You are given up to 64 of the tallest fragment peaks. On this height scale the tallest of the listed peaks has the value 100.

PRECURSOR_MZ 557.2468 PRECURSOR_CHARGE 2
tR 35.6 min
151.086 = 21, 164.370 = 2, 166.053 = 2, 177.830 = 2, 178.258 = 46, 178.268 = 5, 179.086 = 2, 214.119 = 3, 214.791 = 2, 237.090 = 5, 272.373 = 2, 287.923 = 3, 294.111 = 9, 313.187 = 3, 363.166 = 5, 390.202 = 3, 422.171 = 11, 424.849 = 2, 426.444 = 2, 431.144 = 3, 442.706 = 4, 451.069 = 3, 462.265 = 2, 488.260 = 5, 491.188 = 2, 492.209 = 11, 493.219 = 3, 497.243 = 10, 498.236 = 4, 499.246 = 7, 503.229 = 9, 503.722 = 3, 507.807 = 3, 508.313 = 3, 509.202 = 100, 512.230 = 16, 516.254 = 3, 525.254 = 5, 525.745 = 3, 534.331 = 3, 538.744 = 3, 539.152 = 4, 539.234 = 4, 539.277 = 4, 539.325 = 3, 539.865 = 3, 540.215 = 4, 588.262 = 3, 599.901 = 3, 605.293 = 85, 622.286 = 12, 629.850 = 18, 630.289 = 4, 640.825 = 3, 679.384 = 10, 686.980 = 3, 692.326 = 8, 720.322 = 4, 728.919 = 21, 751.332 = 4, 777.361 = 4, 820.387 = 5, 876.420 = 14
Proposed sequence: YQAELSQM[Oxidation]Q - 0.99
Chemical formula: C46H72N12O18S; Calculated monoisotopic mass: 1112.4808 Da; Bonds covered: 5 of 8; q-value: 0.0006; Taxon: Homo sapiens; Residues the ladder does not order: Y1-A3, M8-Q9
Ions assigned:
151.086 = 21 unassigned, 164.370 = 2 unassigned, 166.053 = 2 unassigned, 177.830 = 2 unassigned, 178.258 = 46 unassigned, 178.268 = 5 unassigned, 179.086 = 2 unassigned, 214.119 = 3 unassigned, 214.791 = 2 unassigned, 237.090 = 5 unassigned, 272.373 = 2 unassigned, 287.923 = 3 unassigned, 294.111 = 9 y2, 313.187 = 3 unassigned, 363.166 = 5 b3, 390.202 = 3 unassigned, 422.171 = 11 y3, 424.849 = 2 unassigned, 426.444 = 2 unassigned, 431.144 = 3 unassigned, 442.706 = 4 unassigned, 451.069 = 3 unassigned, 462.265 = 2 unassigned, 488.260 = 5 unassigned, 491.188 = 2 y4-18, 492.209 = 11 b4, 493.219 = 3 unassigned, 497.243 = 10 unassigned, 498.236 = 4 unassigned, 499.246 = 7 unassigned, 503.229 = 9 unassigned, 503.722 = 3 unassigned, 507.807 = 3 unassigned, 508.313 = 3 unassigned, 509.202 = 100 y4, 512.230 = 16 unassigned, 516.254 = 3 unassigned, 525.254 = 5 unassigned, 525.745 = 3 unassigned, 534.331 = 3 unassigned, 538.744 = 3 unassigned, 539.152 = 4 unassigned, 539.234 = 4 unassigned, 539.277 = 4 unassigned, 539.325 = 3 unassigned, 539.865 = 3 unassigned, 540.215 = 4 unassigned, 588.262 = 3 b5-17, 599.901 = 3 unassigned, 605.293 = 85 b5, 622.286 = 12 y5, 629.850 = 18 unassigned, 630.289 = 4 unassigned, 640.825 = 3 unassigned, 679.384 = 10 unassigned, 686.980 = 3 unassigned, 692.326 = 8 b6, 720.322 = 4 unassigned, 728.919 = 21 unassigned, 751.332 = 4 y6, 777.361 = 4 unassigned, 820.387 = 5 b7, 876.420 = 14 unassigned

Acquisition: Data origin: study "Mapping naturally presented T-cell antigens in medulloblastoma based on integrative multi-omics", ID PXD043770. Sample: Homo sapiens. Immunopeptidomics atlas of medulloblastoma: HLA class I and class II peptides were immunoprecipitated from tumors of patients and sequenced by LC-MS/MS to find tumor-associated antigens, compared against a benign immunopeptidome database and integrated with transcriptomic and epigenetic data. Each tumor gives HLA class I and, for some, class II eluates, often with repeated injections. Tissue lysed in CHAPS buffer; HLA-I (W6/32) and HLA-II (Tü39/L243) immunoaffinity purification, TFA elution, ultrafiltration; some ZipTip C18 desalted, others direct injection; label-free DDA on Orbitrap Fusion Lumos. Sample conditions: material: brain tumor tissue; clinical group: medulloblastoma; extract: HLA class I immunoprecipitation (W6/32). Enzyme: none (no digestion step). Instrument = Orbitrap Fusion Lumos; fragmentation = CID.